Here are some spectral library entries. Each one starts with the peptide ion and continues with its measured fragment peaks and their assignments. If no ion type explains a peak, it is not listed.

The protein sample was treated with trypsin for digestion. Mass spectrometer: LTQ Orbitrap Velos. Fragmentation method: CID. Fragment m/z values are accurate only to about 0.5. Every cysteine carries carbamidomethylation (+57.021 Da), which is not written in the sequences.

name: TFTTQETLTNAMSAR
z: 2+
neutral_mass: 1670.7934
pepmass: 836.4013
MZ: [333.2, 433.2, 464.2, 535.2, 649.3, 650.3, 690.3, 708.4, 712.6, 750.3, 751.4, 863.4, 864.4, 904.4, 922.5, 964.5, 965.5, 1023.4, 1075.5, 1076.6, 1093.5, 1094.5, 1204.6, 1208.6, 1221.6, 1322.5, 1339.6, 1423.7]
i: [23, 10, 17, 23, 48, 11, 12, 8, 16, 100, 23, 39, 7, 22, 17, 69, 19, 7, 13, 8, 45, 12, 7, 13, 17, 22, 15, 8]
label: ["y3", "b4-H2O", "y4", "y5", "y6", "y6 isotope", "b6-H2O", "b6", "y13 2+", "y7", "y7 isotope", "y8", "y8 isotope", "b8-H2O", "b8", "y9", "y9 isotope", "b9", "y10-H2O", "y10-H2O isotope", "y10", "y10 isotope", "y11-NH3", "b11", "y11", "y12 or b12-NH3", "b12", "y13"]
Certainty: 0.99